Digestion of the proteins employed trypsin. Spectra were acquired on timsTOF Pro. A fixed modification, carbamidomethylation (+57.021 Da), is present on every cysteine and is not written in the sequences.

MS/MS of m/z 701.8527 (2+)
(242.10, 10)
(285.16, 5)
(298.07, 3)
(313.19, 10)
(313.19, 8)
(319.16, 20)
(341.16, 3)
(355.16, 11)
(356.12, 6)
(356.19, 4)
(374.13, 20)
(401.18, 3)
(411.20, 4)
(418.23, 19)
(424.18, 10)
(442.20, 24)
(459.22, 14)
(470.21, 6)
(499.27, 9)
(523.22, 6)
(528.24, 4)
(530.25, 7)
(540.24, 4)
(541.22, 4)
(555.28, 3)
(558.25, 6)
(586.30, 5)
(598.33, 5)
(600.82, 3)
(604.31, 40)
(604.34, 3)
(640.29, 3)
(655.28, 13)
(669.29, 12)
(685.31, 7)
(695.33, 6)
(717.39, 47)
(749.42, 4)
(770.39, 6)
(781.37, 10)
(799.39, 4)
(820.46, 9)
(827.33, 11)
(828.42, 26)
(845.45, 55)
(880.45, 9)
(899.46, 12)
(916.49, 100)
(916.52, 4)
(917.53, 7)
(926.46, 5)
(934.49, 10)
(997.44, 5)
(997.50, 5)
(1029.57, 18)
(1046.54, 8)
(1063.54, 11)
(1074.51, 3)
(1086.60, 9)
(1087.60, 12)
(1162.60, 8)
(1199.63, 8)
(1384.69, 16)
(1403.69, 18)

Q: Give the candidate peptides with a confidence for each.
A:
  SDNGLAQLWVDGK | secure, 99%

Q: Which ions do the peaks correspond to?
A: 285.16 = int(NGL) | 313.19 = int(LAQ) | 319.16 = y3 | 356.12 = b4-H2O | 356.19 = int(NGLA) | 374.13 = b4 | 401.18 = int(WVD) | 418.23 = y4 | 499.27 = int(AQLW) | 530.25 = a6 | 540.24 = b6-H2O | 541.22 = b6-NH3 | 558.25 = b6 | 586.30 = y5-H2O | 600.82 = y11(2+) | 604.31 = y5 | 669.29 = b7-NH3 | 717.39 = y6 | 781.37 = b8-H2O | 799.39 = b8 | 828.42 = y7-NH3 | 845.45 = y7 | 899.46 = y8-NH3 | 916.49 = y8 | 1029.57 = y9 | 1086.60 = y10

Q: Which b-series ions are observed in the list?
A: b4, b6 and b8.

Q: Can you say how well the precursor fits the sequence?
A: theoretical_mz=701.8517; error=+1.4 ppm.